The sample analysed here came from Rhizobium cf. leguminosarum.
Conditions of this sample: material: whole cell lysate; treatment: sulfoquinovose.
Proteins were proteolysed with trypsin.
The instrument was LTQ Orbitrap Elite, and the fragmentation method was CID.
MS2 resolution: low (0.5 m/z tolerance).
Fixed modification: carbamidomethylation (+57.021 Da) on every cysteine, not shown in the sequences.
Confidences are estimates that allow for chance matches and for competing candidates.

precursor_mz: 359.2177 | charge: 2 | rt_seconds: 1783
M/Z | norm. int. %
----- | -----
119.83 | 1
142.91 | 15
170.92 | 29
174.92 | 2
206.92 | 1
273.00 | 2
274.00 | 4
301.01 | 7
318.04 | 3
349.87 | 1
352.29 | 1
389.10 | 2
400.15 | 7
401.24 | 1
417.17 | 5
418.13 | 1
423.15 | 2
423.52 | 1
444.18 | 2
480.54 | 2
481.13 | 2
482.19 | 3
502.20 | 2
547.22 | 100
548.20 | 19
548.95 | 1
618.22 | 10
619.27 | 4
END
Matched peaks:
a2+ 142.91
b2+ 170.92
y5++ 274.00
b3+ 318.04
y4+ 400.15
y4+ M+1 401.24
b4+ 417.17
b4+ M+1 418.13
y5+ 547.22
y5+ M+1 548.20
y6+ 618.22
y6+ M+1 619.27
What it could be: {"VAFVPGK": "very strong"}
Modified residues: none
Chemical formula: C35H56N8O8
Calculated mass: 716.4221 Da
Matched intensity: 85%
Bond coverage: 4 of 6
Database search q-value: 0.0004
Precursor neutral mass: 716.421 Da
Residues whose order the peaks leave open: P5-K7